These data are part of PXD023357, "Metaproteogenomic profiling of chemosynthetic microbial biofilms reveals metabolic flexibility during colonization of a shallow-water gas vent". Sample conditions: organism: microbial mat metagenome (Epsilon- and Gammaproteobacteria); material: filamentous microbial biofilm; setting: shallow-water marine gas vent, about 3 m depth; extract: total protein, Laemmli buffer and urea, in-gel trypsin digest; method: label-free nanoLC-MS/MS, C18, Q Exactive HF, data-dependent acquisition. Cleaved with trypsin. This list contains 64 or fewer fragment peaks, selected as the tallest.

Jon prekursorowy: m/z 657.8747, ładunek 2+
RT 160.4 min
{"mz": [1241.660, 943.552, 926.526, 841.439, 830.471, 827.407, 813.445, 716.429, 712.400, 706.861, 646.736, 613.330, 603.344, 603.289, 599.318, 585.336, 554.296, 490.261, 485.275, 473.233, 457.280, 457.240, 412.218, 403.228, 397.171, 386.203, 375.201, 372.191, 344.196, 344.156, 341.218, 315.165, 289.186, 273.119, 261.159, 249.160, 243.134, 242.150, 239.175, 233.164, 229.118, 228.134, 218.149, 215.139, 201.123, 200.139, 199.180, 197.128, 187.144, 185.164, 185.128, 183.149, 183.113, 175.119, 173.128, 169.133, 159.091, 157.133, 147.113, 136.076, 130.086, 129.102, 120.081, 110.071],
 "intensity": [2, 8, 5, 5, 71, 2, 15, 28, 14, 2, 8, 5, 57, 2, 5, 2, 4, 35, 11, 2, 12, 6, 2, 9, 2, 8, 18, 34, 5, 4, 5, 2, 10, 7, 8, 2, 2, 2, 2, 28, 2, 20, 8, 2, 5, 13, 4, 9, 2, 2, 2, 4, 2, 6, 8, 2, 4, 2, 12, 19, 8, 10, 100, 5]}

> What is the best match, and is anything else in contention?
#1 [Gln->pyro-Glu]-QIFINLLSNAAK [high]

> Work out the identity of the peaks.
imm. F (120.081), y8 (830.471), y6 (603.344), y5 (490.261), b3 (372.191), y7 (716.429), internal-IF-CO (233.164), internal-IN (228.134), internal-FIN (375.201), y8-NH3 (813.445), b6 (712.400), y2-H2O (200.139), a4 (457.280), y1 (147.113), b4 (485.275), y3 (289.186), y1-H2O (129.102), a2 (197.128), y4 (403.228), internal-IF (261.159), y9 (943.552), y2 (218.149), y1-NH3 (130.086), y4-NH3 (386.203), internal-SNA (273.119), y2-NH3 (201.123), y9-NH3 (926.526), internal-INL (341.218), b5 (599.318), a3 (344.196), internal-SNAA (344.156), internal-LSN (315.165), y6-H2O (585.336), y5-NH3 (473.233)